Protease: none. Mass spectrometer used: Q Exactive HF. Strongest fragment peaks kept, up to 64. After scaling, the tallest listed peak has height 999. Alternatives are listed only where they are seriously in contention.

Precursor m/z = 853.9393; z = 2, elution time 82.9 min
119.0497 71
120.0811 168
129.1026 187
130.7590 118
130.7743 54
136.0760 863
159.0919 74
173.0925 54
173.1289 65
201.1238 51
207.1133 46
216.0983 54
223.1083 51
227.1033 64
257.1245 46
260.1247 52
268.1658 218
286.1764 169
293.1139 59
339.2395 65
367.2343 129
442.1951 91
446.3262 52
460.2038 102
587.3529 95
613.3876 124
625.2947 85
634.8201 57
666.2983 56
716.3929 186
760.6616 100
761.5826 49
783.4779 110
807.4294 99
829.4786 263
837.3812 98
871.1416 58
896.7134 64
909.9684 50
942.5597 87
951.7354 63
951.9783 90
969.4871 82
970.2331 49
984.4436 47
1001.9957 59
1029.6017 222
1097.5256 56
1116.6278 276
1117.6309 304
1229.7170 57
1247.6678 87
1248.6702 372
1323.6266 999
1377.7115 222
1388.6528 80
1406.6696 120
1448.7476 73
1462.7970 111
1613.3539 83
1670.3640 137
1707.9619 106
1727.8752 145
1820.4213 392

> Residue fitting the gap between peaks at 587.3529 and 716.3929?
A gap of 129.0400 fits glutamate (E), residue mass 129.0426.

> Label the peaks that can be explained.
1117.6309 [y10 M+1] | 1116.6278 [y10] | 829.4786 [y7] | 1029.6017 [y9] | 716.3929 [y6] | 460.2038 [b5] | 587.3529 [y5] | 442.1951 [b5-H2O] | 942.5597 [y8] | 1247.6678 [y11] | 260.1247 [b3]

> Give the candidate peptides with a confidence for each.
{"TGTAEMSSILEERILG": "99%"}